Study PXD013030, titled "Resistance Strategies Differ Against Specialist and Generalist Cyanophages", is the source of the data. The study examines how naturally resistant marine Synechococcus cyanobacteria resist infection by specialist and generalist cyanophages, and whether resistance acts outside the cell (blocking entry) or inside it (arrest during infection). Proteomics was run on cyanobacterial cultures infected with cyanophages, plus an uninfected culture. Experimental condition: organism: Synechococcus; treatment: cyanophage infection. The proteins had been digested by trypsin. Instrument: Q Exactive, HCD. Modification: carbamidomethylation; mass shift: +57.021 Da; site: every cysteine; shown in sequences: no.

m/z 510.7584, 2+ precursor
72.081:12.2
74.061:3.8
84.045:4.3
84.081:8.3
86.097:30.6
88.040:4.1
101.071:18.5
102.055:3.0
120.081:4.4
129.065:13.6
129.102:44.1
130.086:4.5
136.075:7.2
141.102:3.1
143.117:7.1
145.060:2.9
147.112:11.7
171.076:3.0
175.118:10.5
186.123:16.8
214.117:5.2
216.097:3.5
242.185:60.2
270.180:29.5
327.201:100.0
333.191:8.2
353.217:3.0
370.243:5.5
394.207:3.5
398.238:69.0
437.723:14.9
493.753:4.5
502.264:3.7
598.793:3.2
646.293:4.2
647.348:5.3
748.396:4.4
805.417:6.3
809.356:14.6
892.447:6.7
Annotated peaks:
147.112  y1
333.191  y2
647.348  y5
748.396  y6
805.417  y7
892.447  y8
129.065  b2
216.097  b3
129.102  y1-H2O
130.086  y1-NH3
394.207  y7-H2O 2+
437.723  y8-H2O 2+
101.071  a2
74.061  imm T
84.081  imm K-NH3
86.097  imm L/I
Potential peptides:
1. GASGTSNIWK [0.99]
Monoisotopic mass: 1019.5036 Da
Precursor error: -1.3 ppm
Explained intensity: 33%
Cleavages seen: 6 of 9
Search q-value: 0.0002
Precursor neutral mass: 1019.502 Da
Order not fixed by the main ion series: G1-A2, S6-I8